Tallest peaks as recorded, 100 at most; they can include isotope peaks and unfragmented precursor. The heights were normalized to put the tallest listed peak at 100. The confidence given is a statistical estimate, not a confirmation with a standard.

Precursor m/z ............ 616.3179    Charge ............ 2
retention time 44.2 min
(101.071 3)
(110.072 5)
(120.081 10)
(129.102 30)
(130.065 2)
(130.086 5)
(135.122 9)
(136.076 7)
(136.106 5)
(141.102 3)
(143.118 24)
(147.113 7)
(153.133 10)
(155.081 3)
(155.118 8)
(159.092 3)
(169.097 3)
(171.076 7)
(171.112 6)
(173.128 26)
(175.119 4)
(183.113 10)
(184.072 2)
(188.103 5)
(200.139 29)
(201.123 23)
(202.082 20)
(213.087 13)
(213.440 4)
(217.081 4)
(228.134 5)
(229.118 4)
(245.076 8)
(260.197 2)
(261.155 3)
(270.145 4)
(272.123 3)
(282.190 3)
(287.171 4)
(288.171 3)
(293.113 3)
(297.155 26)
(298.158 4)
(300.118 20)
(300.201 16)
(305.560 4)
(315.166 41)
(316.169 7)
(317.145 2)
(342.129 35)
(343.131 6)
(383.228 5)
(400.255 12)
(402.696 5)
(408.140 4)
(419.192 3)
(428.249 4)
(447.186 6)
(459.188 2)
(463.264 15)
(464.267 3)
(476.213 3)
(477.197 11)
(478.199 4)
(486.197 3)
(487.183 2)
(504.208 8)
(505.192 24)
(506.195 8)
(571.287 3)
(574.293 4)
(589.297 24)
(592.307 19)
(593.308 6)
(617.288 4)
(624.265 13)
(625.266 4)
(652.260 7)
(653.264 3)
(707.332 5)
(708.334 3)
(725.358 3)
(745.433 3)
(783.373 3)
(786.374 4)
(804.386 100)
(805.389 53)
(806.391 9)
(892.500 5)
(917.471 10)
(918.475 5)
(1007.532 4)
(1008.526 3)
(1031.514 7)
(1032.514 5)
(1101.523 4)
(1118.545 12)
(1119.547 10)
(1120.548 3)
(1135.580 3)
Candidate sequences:
  ISNIPDEYFK[Label:13C(6)]	99%
Elemental formula: C51[13C]6H84N12O18
Calculated monoisotopic mass: 1230.6228 Da
Precursor error: -1.2 ppm
Explained intensity: 70%
Bonds covered: 9 of 9
Protein match: Lumican (Lum, P51885)
Neutral mass: 1230.621 Da
Stretches of unproven order: none
Labelled peaks: 120.081 imm(F), 135.122 y(1)-H2O+, 136.076 imm(Y), 136.106 y(1)-NH3+, 153.133 y(1)+, 173.128 a(2)+, 183.113 b(2)-H2O+, 184.072 int SN-H2O, 200.139 int NI-CO, 201.123 b(2)+, 202.082 int SN, 213.087 int PD, 217.081 int DE-CO, 228.134 int NI, 245.076 int DE, 282.190 y(2)-H2O+, 287.171 a(3)+, 293.113 int EY, 297.155 b(3)-H2O+, 298.158 b(3)-H2O+ isotope, 300.201 y(2)+, 315.166 b(3)+, 316.169 b(3)+ isotope, 342.129 int PDE, 343.131 int PDE isotope, 400.255 a(4)+, 402.696 y(6)++, 408.140 int DEY, 428.249 b(4)+, 463.264 y(3)+, 464.267 y(3)+ isotope, 505.192 int PDEY, 506.195 int PDEY isotope, 574.293 y(4)-H2O+, 592.307 y(4)+, 593.308 y(4)+ isotope, 652.260 int PDEYF, 653.264 int PDEYF isotope, 707.332 y(5)+, 708.334 y(5)+ isotope, 786.374 y(6)-H2O+, 804.386 y(6)+, 805.389 y(6)+ isotope, 806.391 y(6)+ 2nd isotope, 917.471 y(7)+, 918.475 y(7)+ isotope, 1031.514 y(8)+, 1032.514 y(8)+ isotope, 1101.523 y(9)-NH3+, 1118.545 y(9)+, 1119.547 y(9)+ isotope, 1120.548 y(9)+ 2nd isotope

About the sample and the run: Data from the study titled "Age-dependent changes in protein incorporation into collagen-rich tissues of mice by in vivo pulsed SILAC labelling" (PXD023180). organism=Mus musculus. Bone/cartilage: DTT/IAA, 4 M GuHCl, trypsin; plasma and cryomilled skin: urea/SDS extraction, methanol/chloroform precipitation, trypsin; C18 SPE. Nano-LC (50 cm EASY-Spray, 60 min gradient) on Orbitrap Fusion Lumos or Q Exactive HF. The protein sample was treated with trypsin for digestion. Fragmentation was carried out by HCD.